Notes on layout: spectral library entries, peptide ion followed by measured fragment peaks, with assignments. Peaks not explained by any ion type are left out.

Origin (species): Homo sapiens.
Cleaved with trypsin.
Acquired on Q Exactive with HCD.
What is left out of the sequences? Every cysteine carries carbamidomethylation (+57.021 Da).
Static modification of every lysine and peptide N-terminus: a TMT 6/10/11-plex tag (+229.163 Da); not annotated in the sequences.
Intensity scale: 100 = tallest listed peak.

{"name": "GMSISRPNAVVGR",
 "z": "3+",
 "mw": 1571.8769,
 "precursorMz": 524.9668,
 "ms2": [[158.092,38,"y1-NH3"],[175.119,71,"y1"],[214.129,24,"y2-H2O"],[215.114,24,"y2-NH3"],[230.170,100,"tag ion"],[232.140,8,"y2"],[283.140,25,"int(PNA)"],[418.231,20,"b2"],[430.277,14,"y4"],[431.245,15,"b6^2"],[477.268,8,"a3"],[501.315,22,"y5"],[505.263,70,"b3"],[519.295,16,"precursor-NH3^3"],[536.791,18,"b8^2"],[572.310,37,"b9^2"],[590.352,17,"a4"],[615.355,22,"y6"],[618.348,35,"b4"],[621.846,30,"b10^2"],[705.381,15,"b5"],[712.410,97,"y7"],[844.457,28,"b6-NH3"],[938.513,25,"y9-NH3"],[1138.631,8,"y11-NH3"]]}
Probability: 0.99

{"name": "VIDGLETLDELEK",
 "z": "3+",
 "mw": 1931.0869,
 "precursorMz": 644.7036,
 "ms2": [[187.144,21,"int(TL-CO)"],[197.129,7,"int(TL-H2O)"],[201.124,3,"int(ID-CO)"],[215.139,12,"int(TL)"],[217.082,7,"int(DE-CO)"],[229.118,11,"int(ID)"],[230.170,51,"tag ion"],[243.134,4,"int(LE)"],[244.157,3,"y2-H2O^2"],[245.077,16,"int(DE)"],[286.139,3,"int(IDG)"],[301.244,14,"a1"],[312.155,4,"int(TLD-H2O)"],[329.239,30,"b1"],[330.166,13,"int(TLD)"],[340.152,1,"int(LDE-H2O)"],[358.160,4,"int(LDE)"],[376.276,79,"y1"],[414.328,3,"a2"],[442.323,17,"b2"],[479.276,7,"y6-H2O^2"],[487.308,16,"y2-H2O"],[505.319,100,"y2"],[557.350,49,"b3"],[614.371,84,"b4"],[618.403,45,"y3"],[699.460,29,"a5"],[709.446,4,"b5-H2O"],[727.456,73,"b5"],[729.440,10,"y4-H2O"],[747.446,18,"y4"],[828.505,7,"a6"],[844.462,3,"y5-H2O"],[856.498,65,"b6"],[862.472,29,"y5"],[929.551,4,"a7"],[939.536,35,"b7-H2O"],[957.546,23,"b7"],[975.562,3,"y6"],[1185.658,7,"b9"]]}
Probability: 0.99

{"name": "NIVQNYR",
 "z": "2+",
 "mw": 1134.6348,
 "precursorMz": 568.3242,
 "ms2": [[136.076,42,"imm. Y"],[158.092,19,"y1-NH3"],[175.119,66,"y1"],[228.134,11,"int(VQ)"],[230.170,100,"tag ion"],[243.109,6,"int(QN)"],[316.217,12,"a1"],[321.155,17,"y2-NH3"],[338.181,6,"y2"],[344.213,65,"b1"],[429.302,32,"a2"],[435.198,16,"y3-NH3"],[452.224,4,"y3"],[457.297,78,"b2"],[528.369,14,"a3"],[556.366,63,"b3"],[559.811,13,"precursor-NH3^2"],[563.258,4,"y4-NH3"],[580.284,5,"y4"],[656.432,3,"a4"],[679.351,21,"y5"],[684.425,34,"b4"],[792.433,15,"y6"],[798.466,31,"b5"]]}
Probability: 0.99